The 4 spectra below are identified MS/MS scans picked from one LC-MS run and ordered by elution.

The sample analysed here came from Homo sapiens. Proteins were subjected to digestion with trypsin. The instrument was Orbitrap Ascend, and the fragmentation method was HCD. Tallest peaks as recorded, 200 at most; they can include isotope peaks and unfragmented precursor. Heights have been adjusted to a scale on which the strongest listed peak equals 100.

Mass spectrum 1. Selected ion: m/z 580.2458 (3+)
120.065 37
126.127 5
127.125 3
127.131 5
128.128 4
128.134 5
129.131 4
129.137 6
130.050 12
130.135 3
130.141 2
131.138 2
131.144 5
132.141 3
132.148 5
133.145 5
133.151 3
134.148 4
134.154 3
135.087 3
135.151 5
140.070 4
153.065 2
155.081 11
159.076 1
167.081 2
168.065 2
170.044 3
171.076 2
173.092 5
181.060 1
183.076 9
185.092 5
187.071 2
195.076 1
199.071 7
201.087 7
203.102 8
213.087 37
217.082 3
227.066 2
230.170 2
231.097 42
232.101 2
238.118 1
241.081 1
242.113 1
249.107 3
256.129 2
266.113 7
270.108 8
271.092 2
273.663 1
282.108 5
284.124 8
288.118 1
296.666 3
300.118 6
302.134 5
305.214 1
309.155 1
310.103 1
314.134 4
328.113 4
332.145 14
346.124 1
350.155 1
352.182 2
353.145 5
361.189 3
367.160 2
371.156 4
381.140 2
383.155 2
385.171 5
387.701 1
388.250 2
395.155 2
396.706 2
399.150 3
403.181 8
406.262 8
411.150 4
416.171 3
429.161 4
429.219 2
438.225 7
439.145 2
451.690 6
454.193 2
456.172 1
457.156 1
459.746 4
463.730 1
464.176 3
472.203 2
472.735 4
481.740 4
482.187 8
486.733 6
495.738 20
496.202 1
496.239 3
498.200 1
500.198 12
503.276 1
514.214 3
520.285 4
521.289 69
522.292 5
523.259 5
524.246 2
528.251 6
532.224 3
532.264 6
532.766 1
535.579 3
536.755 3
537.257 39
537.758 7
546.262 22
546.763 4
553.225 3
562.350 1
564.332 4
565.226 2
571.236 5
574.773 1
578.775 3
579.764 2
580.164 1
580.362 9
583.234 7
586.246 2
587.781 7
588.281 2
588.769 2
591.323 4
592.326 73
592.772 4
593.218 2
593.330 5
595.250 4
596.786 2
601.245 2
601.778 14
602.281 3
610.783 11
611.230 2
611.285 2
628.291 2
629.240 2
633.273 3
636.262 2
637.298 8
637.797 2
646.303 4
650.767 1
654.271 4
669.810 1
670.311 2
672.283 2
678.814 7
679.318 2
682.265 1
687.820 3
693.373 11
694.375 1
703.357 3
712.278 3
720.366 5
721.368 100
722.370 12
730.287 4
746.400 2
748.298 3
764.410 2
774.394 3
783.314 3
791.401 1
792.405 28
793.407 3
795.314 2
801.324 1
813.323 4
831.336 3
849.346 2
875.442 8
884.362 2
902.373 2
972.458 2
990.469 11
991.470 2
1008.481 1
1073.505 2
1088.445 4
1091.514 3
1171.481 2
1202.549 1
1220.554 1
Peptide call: [TMTpro]-TDAEAT[Phospho]DTEATET (prob. 99%)
Molecular formula: C60[13C]7H109N14[15N]2O35P
Error: +0.1 ppm
Matched intensity: 53%
Ions assigned:
721.368  b4
592.326  b3
521.289  b2
231.097  y2-H2O
120.065  y1
792.405  b5
332.145  y3-H2O
722.370  b4+i
693.373  a4
155.081  int(AT-H2O)
990.469  b7-H3PO4
183.076  int(AE-H2O)
403.181  y4-H2O
875.442  b6-H3PO4
406.262  b1
284.124  int(TEA-H2O)
201.087  int(AE)
199.071  int(DT-H2O)
129.137  tag reporter
522.292  b2+i
302.134  int(TEA)
128.134  tag reporter
173.092  int(AT)
131.144  tag reporter
126.127  tag reporter
132.148  tag reporter
133.145  tag reporter
135.151  tag reporter
127.131  tag reporter
593.330  b3+i
564.332  a3
129.131  tag reporter
328.113  int(DTE-H2O)
1088.445  b7
134.148  tag reporter
128.128  tag reporter
532.224  y5-H2O
774.394  b5-H2O
132.141  tag reporter
127.125  tag reporter
133.151  tag reporter
703.357  b4-H2O
633.273  y6-H2O
1091.514  b8-H3PO4
793.407  b5+i
748.298  y7-H2O
134.154  tag reporter
130.135  tag reporter
217.082  int(DT)
249.107  y2
131.138  tag reporter
1171.481  b8-H2O
187.071  int(DA)
130.141  tag reporter
764.410  a5
991.470  b7-H3PO4+i
849.346  y8-H3PO4
232.101  y2-H2O+i
305.214  whole tag
1220.554  b9-H3PO4
694.375  a4+i
350.155  y3
503.276  b2-H2O
346.124  int(DTE)
159.076  int(DA-CO)

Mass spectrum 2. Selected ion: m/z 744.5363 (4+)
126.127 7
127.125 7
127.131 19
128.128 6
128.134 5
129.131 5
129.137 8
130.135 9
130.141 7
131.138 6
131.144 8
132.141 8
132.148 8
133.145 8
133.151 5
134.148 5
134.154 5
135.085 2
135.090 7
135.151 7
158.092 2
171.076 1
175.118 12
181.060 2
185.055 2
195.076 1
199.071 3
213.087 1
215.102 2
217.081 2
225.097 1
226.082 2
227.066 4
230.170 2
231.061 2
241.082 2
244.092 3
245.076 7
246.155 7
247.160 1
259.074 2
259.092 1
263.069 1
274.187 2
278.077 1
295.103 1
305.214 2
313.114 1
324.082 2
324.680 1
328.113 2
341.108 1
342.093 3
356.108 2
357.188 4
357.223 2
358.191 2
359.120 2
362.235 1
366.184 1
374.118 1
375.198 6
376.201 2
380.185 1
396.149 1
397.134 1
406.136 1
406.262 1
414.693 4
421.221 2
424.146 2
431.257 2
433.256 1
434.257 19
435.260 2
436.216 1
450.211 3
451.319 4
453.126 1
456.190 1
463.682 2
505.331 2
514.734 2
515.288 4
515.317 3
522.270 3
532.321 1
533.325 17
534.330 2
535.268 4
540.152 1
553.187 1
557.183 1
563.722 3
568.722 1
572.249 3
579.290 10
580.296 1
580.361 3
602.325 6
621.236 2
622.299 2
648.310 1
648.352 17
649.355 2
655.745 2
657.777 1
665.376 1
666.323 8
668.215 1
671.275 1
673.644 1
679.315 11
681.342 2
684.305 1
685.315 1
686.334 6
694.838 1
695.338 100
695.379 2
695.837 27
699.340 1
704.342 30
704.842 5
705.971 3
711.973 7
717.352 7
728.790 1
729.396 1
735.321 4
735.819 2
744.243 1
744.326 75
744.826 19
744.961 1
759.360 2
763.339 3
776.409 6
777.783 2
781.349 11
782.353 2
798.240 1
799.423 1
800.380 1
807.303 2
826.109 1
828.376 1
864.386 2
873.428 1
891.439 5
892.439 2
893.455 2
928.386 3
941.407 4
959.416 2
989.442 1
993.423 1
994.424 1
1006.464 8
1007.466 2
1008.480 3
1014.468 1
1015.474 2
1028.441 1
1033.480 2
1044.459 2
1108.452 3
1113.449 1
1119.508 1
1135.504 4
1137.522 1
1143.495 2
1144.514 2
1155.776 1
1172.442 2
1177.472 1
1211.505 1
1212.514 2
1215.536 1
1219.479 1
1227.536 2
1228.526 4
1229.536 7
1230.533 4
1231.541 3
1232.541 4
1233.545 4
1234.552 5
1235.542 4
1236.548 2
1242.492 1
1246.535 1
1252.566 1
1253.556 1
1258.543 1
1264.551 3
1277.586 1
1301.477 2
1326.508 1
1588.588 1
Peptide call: [TMTpro]-EVDQDDEENS[Phospho]EEDEM[Oxidation]DSGTM[Oxidation]VR (prob. 99%)
Molecular formula: C105[13C]7H177N28[15N]2O58PS2
Error: -0.6 ppm
Matched intensity: 37%
Ions assigned:
127.131  tag reporter
434.257  b1
648.352  b3
533.325  b2
175.118  y1
781.349  y7
579.290  y5
130.135  tag reporter
132.141  tag reporter
666.323  y6
133.145  tag reporter
131.144  tag reporter
132.148  tag reporter
129.137  tag reporter
1006.464  b6
717.352  y7-CH4SO
127.125  tag reporter
126.127  tag reporter
130.141  tag reporter
135.151  tag reporter
776.409  b4
128.128  tag reporter
602.325  y6-CH4SO
131.138  tag reporter
128.134  tag reporter
129.131  tag reporter
134.148  tag reporter
134.154  tag reporter
891.439  b5
133.151  tag reporter
1135.504  b7
1264.551  b8
515.317  b2-H2O
928.386  y8
1108.452  y10-CH4SO
763.339  y7-H2O
522.270  y4
421.221  y3
505.331  a2
305.214  whole tag
158.092  y1-NH3
274.187  y2
864.386  y8-CH4SO
649.355  b3+i
782.353  y7+i
892.439  b5+i
1007.466  b6+i
1236.548  a8
534.330  b2+i
357.223  y3-CH4SO
356.108  int(DEE-H2O)
435.260  b1+i
807.303  y14-H3PO4(2+)
359.120  int(DQD)
1246.535  b8-H2O
989.442  b6-NH3
374.118  int(DEE)
993.423  y9-CH4SO
873.428  b5-H2O
580.296  y5+i
406.262  a1
648.310  y6-H2O
994.424  y9-CH4SO+i

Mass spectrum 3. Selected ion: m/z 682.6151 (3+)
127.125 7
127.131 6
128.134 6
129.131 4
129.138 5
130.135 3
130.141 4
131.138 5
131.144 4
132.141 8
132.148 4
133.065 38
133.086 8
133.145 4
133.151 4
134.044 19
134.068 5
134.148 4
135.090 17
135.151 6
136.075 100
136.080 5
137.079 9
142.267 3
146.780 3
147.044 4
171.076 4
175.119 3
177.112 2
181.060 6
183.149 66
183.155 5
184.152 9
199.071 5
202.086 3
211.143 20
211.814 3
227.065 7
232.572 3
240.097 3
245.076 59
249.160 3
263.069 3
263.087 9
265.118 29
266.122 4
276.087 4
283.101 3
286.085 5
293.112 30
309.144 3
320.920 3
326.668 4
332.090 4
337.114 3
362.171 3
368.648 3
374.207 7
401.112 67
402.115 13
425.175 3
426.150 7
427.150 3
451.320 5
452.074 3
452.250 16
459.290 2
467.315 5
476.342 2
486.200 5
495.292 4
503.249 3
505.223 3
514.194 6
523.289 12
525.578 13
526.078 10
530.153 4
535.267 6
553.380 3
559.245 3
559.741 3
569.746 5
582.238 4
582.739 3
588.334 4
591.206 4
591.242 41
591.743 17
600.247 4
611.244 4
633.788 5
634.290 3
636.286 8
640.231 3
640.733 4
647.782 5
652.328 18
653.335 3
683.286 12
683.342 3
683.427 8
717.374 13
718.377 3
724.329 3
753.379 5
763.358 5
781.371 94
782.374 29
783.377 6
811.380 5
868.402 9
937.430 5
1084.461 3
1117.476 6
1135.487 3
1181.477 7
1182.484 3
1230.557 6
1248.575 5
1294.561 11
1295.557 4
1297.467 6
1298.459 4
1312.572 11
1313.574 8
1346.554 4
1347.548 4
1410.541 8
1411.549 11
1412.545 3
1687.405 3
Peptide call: [TMTpro]-M[Oxidation]AEESS[Phospho]M[Oxidation]DLPIYED (prob. 95%)
Molecular formula: C76[13C]7H130N15[15N]2O36PS2
Error: +0.8 ppm
Matched intensity: 58%
Ions assigned:
136.075  imm Y
781.371  b4
183.149  int(LP-CO)
245.076  y2-H2O
293.112  int(YE)
265.118  int(YE-CO)
782.374  b4+i
211.143  int(LP)
652.328  b3
452.250  b1
717.374  b4-CH4SO
523.289  b2
1312.572  b9-H3PO4
1411.549  b9+i
263.087  y2
137.079  imm Y+i
868.402  b5
184.152  int(LP-CO)+i
1410.541  b9
1313.574  b9-H3PO4+i
132.141  tag reporter
636.286  y5
127.125  tag reporter
374.207  int(PIY)
426.150  y3
127.131  tag reporter
128.134  tag reporter
135.151  tag reporter
1297.467  b8
783.377  b4+2i
763.358  b4-H2O
131.138  tag reporter
129.138  tag reporter
937.430  b6-H3PO4
753.379  a4
134.148  tag reporter
1347.548  b9-CH4SO+i
132.148  tag reporter
588.334  b3-CH4SO
133.145  tag reporter
130.141  tag reporter
266.122  int(YE-CO)+i
133.151  tag reporter
495.292  a2
131.144  tag reporter
129.131  tag reporter
1346.554  b9-CH4SO
130.135  tag reporter
503.249  int(PIYE)
718.377  b4-CH4SO+i
653.335  b3+i
263.069  int(M[Oxidation]D)
1084.461  b7-H3PO4
1412.545  b9+2i
427.150  y3+i
459.290  b2-CH4SO

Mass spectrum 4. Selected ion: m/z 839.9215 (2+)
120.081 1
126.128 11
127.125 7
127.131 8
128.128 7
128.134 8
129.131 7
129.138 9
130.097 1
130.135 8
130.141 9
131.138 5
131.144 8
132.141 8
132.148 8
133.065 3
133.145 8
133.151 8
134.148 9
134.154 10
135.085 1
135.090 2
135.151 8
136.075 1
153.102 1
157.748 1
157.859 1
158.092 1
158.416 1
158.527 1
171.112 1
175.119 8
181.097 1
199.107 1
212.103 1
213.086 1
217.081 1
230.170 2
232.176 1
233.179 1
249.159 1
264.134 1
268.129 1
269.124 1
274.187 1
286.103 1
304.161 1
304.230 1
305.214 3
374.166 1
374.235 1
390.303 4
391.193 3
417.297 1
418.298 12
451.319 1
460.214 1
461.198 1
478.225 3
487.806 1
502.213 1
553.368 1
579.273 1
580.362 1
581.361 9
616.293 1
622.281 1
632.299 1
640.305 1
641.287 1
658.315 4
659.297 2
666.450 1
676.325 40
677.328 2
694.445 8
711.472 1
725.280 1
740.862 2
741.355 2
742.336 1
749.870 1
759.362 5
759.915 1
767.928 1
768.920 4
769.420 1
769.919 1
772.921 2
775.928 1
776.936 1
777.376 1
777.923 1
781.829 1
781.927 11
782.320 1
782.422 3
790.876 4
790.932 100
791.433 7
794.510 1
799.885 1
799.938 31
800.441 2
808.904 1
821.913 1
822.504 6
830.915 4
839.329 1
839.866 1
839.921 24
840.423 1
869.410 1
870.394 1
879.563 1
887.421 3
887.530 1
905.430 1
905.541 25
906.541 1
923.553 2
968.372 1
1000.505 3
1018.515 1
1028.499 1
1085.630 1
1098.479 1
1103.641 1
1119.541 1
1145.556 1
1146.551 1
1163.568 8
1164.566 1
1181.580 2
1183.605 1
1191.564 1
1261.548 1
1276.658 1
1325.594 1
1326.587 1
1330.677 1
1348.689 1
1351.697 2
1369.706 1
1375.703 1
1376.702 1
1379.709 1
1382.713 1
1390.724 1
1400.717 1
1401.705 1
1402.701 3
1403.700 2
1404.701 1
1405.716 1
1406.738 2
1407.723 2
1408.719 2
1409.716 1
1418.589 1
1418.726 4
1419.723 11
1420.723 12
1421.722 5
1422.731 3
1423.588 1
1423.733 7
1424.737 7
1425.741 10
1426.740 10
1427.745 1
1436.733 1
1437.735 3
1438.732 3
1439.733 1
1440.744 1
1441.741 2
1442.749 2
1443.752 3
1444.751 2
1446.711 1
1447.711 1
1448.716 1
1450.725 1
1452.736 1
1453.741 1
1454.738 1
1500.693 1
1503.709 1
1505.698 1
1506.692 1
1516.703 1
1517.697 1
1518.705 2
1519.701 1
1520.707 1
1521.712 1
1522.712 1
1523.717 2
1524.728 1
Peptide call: [TMTpro]-LYLQT[Phospho]PTSSER (prob. 99%)
Molecular formula: C64[13C]7H117N16[15N]2O26P
Error: -0.9 ppm
Matched intensity: 66%
Ions assigned:
790.932  precursor-H3PO4(2+)
676.325  y6
905.541  b5-H3PO4
839.921  precursor(2+)
418.298  b1
126.128  tag reporter
134.154  tag reporter
581.361  b2
134.148  tag reporter
130.141  tag reporter
129.138  tag reporter
135.151  tag reporter
175.119  y1
133.145  tag reporter
132.141  tag reporter
131.144  tag reporter
1163.568  y10-H3PO4
132.148  tag reporter
130.135  tag reporter
694.445  b3
127.131  tag reporter
133.151  tag reporter
128.134  tag reporter
128.128  tag reporter
791.433  precursor-H3PO4(2+)+i
127.125  tag reporter
129.131  tag reporter
822.504  b4
131.138  tag reporter
759.362  y7-H3PO4
658.315  y6-H2O
390.303  a1
830.915  precursor-H2O(2+)
1000.505  y9-H3PO4
391.193  y3
478.225  y4
887.421  y8-H3PO4
305.214  whole tag
677.328  y6+i
659.297  y6-NH3
1406.738  b10-H3PO4
1261.548  y10
158.092  y1-NH3
840.423  precursor(2+)+i
666.450  a3
553.368  a2
461.198  y4-NH3
906.541  b5-H3PO4+i
794.510  a4
304.161  y2
1098.479  y9
181.097  int(PT-H2O)
1164.566  y10-H3PO4+i
579.273  y5
374.166  y3-NH3
171.112  int(PT-CO)
136.075  imm Y
460.214  y4-H2O
217.081  int(SE)
1103.641  b7-H3PO4
1183.605  b7-H2O
968.372  y8-NH3
502.213  int(PTSSE)
199.107  int(PT)